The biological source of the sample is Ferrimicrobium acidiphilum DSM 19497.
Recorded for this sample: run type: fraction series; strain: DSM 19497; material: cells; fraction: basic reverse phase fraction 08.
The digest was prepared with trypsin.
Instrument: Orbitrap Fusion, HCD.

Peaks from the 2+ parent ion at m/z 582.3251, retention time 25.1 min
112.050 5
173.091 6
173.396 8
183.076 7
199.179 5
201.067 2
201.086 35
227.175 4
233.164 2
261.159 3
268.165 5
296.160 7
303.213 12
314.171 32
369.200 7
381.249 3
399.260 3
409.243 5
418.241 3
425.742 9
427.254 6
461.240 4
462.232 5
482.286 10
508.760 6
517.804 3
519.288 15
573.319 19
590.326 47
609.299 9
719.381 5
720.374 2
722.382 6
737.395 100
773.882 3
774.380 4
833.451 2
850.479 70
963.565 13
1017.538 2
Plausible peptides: {"Q[Deamidated]AILFATDRK": "99%"}
Monoisotopic mass: 1162.6346 Da | Mass error: +0.9 ppm | Matched intensity: 88% | Bonds covered: 9 of 9 | Source protein: Heme-binding protein A (hbpA, A0A0D8FTQ9) | Taxon: Ferrimicrobium acidiphilum
Matched peaks: y6 = 737.395; y7 = 850.479; y5 = 590.326; b2 = 201.086; b3 = 314.171; precursor-H2O^2 = 573.319; y4 = 519.288; y8 = 963.565; y2 = 303.213; y8^2 = 482.286; y7^2 = 425.742; y6^2 = 369.200; b3-H2O = 296.160; b2-H2O = 183.076; a2 = 173.091; b4 = 427.254; b4-H2O = 409.243; y6-H2O = 719.381; int(IL-CO) = 199.179; int(IL) = 227.175; int(LF) = 261.159; y9^2 = 517.804; y3 = 418.241; a4 = 399.260; y7-NH3 = 833.451; y6-NH3 = 720.374; int(LF-CO) = 233.164; b9 = 1017.538